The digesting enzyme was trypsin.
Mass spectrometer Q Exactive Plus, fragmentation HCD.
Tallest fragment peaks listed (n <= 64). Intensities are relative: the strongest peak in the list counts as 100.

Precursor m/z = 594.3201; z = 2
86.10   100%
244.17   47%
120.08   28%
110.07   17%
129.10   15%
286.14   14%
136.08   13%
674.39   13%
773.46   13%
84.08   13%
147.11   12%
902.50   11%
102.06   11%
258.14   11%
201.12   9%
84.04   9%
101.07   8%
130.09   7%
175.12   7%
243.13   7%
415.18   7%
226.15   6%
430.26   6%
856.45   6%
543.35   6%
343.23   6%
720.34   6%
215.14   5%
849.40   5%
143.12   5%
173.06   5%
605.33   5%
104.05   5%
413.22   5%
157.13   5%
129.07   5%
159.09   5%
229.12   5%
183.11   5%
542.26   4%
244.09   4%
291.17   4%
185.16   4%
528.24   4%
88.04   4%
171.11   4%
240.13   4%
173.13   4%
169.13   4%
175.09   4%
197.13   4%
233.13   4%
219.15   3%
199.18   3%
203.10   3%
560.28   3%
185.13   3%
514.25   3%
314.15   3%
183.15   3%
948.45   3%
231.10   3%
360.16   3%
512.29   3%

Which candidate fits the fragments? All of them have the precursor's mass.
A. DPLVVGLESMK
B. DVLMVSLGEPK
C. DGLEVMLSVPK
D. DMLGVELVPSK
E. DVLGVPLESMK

C, peptide DGLEVMLSVPK.

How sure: 0.99
Ion assignments:
84.04	imm(E-H2O)
84.08	imm(K-NH3)
86.10	imm(L/I)
88.04	a1
102.06	imm(E)
104.05	imm(M)
129.10	y1-H2O
130.09	y1-NH3
143.12	int(GL-CO)
147.11	y1
169.13	int(VP-CO)
171.11	int(GL)
173.06	b2
173.13	int(LS-CO)
183.11	int(LS-H2O)
197.13	int(VP)
201.12	int(LS)
215.14	int(LE-CO)
226.15	y2-H2O
229.12	int(EV)
243.13	int(LE)
244.17	y2
258.14	a3
286.14	b3
343.23	y3
360.16	int(EVM)
415.18	b4
430.26	y4
514.25	b5
543.35	y5
674.39	y6
773.46	y7
902.50	y8